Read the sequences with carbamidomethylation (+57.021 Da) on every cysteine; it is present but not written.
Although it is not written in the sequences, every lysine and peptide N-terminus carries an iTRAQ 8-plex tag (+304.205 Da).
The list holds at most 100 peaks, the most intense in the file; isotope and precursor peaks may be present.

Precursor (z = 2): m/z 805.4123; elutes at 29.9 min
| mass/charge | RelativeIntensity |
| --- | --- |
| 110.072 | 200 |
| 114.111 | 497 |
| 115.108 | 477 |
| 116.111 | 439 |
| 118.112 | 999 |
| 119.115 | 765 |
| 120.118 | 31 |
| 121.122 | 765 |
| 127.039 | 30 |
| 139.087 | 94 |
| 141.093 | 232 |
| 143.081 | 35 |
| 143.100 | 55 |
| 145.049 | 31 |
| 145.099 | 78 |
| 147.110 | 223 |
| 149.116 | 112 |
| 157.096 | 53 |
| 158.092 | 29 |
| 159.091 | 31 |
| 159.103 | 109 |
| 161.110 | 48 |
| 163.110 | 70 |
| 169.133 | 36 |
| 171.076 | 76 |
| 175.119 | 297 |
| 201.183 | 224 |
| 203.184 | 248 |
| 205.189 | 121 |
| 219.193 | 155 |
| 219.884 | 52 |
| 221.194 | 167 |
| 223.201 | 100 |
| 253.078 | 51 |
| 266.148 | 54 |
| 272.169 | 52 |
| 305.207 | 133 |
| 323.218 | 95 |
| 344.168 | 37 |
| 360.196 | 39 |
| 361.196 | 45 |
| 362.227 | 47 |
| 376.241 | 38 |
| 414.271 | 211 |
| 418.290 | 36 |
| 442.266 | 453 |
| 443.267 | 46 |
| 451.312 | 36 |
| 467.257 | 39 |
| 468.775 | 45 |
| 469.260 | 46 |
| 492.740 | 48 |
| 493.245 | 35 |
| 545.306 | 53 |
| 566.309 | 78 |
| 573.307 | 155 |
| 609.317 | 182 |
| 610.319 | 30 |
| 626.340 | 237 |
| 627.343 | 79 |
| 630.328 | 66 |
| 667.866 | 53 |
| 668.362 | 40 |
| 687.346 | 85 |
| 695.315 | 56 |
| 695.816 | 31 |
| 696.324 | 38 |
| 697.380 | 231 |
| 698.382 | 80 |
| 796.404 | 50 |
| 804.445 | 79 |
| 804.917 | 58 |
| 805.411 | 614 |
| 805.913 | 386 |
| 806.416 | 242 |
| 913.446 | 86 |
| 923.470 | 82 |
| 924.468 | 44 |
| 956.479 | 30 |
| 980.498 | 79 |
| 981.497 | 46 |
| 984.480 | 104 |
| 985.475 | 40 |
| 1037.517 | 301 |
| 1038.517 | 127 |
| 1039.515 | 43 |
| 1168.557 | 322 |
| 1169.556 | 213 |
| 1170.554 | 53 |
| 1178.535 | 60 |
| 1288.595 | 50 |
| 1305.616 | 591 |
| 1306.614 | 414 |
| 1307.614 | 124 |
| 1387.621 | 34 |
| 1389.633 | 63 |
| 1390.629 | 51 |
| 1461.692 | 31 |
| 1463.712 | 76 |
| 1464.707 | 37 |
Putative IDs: {"HMGGPEAPPAWR": "secure"}
Monoisotopic mass: 1608.8138 Da
Matched intensity: 66%
Bond coverage: 8 of 11
Species: Penaeus vannamei
Neutral mass: 1608.810 Da
Residues the ladder does not order: P5-E6, P8-A10
Assigned peaks: 175.119 (y1), 361.196 (y2), 626.340 (y5), 697.380 (y6), 923.470 (y8), 980.498 (y9), 1037.517 (y10), 1168.557 (y11), 442.266 (b1), 573.307 (b2), 630.328 (b3), 687.346 (b4), 913.446 (b6), 984.480 (b7), 492.740 (b7++), 158.092 (y1-NH3), 344.168 (y2-NH3), 609.317 (y5-NH3), 414.271 (a1), 545.306 (a2), 796.404 (parent-H2O++), 805.411 (parent++), 266.148 (internal APP), 110.072 (imm(H)), 159.091 (imm(W)), 114.111 (reporter), 115.108 (reporter), 116.111 (reporter), 118.112 (reporter), 119.115 (reporter), 120.118 (reporter), 121.122 (reporter), 443.267 (b1 isotope), 493.245 (b7++ isotope), 610.319 (y5-NH3 isotope), 627.343 (y5 isotope), 698.382 (y6 isotope), 805.913 (parent++ isotope), 806.416 (parent++ 2nd isotope), 924.468 (y8 isotope), 981.497 (y9 isotope), 985.475 (b7 isotope), 1038.517 (y10 isotope), 1039.515 (y10 2nd isotope), 1169.556 (y11 isotope), 1170.554 (y11 2nd isotope)

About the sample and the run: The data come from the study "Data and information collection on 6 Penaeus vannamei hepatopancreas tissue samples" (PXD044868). The sample analysed here came from Penaeus vannamei. Conditions of this sample: material: hepatopancreas; treatment: white spot syndrome virus infection; time: 12 h post infection. The sample was digested using trypsin. MS used: Q Exactive HF.